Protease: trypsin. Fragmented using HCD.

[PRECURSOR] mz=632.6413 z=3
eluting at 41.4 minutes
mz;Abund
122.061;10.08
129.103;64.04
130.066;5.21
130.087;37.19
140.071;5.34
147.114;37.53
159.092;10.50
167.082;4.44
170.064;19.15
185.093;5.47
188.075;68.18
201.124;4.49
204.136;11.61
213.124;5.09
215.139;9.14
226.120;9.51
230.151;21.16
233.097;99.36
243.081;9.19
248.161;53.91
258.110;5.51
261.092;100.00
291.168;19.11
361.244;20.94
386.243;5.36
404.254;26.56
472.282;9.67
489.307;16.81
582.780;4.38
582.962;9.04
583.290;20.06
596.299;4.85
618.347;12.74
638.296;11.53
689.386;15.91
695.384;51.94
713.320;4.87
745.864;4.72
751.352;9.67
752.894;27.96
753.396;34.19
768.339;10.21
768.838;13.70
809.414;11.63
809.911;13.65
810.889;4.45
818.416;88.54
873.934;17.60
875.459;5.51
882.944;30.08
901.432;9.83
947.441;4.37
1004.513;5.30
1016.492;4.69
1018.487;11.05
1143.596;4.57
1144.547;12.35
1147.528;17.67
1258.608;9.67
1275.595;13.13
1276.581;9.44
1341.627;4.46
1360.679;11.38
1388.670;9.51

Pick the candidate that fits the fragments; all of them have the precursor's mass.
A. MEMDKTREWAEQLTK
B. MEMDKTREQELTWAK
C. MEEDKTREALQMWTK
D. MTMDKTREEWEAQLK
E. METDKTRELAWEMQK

(A)

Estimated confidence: 99%
Labelled peaks: 129.103 -> y1-H2O, 130.087 -> y1-NH3, 147.114 -> y1, 159.092 -> immonium W, 215.139 -> LT internal, 230.151 -> y2-H2O, 233.097 -> a2, 243.081 -> b2-H2O, 248.161 -> y2, 258.110 -> EQ internal, 261.092 -> b2, 361.244 -> y3, 472.282 -> y4-NH3, 489.307 -> y4, 618.347 -> y5, 689.386 -> y6, 695.384 -> y11^2, 752.894 -> y12^2, 753.396 -> y12^2 isotope, 768.339 -> b12^2, 768.838 -> b12^2 isotope, 809.414 -> y13-H2O^2, 809.911 -> y13-NH3^2, 818.416 -> y13^2, 873.934 -> y14-H2O^2, 875.459 -> y7, 882.944 -> y14^2, 1004.513 -> y8, 1143.596 -> y9-NH3